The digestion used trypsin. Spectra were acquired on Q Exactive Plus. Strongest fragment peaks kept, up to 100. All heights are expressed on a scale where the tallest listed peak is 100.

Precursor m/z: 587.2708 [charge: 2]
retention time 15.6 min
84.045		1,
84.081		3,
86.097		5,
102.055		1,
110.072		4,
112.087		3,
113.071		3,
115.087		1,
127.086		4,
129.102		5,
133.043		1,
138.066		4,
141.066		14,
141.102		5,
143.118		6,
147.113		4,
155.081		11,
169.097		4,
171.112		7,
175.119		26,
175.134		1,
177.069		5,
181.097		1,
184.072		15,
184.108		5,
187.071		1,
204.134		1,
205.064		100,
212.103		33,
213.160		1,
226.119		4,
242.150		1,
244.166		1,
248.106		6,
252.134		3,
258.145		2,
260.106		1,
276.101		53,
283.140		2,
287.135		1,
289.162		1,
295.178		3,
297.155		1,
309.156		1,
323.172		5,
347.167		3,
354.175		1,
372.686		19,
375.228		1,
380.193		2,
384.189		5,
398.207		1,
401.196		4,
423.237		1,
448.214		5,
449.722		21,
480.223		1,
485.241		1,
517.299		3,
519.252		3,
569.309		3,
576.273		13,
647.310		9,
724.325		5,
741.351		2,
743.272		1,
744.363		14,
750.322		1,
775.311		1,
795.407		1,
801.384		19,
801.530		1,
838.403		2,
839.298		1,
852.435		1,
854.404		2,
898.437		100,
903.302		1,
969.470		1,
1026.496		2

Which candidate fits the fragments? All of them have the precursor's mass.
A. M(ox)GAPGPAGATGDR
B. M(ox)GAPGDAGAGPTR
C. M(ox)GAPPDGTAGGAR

It's A: M(ox)GAPGPAGATGDR. Matching the b and y ions to the spectrum gives 17 for A, 12 for B and 10 for C.

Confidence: 0.99
Ions assigned:
- 898.437: y10
- 205.064: b2
- 276.101: b3
- 212.103: b3-CH4SO
- 175.119: y1
- 449.722: y10++
- 801.384: y9
- 372.686: y8++
- 744.363: y8
- 141.066: b2-CH4SO
- 576.273: y6
- 155.081: internal PG
- 647.310: y7
- 248.106: a3
- 177.069: a2
- 141.102: internal AP-CO
- 448.214: y4
- 323.172: internal APGP
- 226.119: internal GAP
- 127.086: internal PG-CO
- 401.196: y9++
- 169.097: internal AP
- 519.252: y5
- 252.134: internal PGP
- 347.167: y3
- 112.087: imm(R-NH3)
- 380.193: internal PGPAG
- 1026.496: y12
- 283.140: internal GAPG
- 485.241: y11++
- 297.155: internal PAGA
- 309.156: b4-CH4SO
- 969.470: y11
- 398.207: internal PAGAT
- 287.135: internal GATG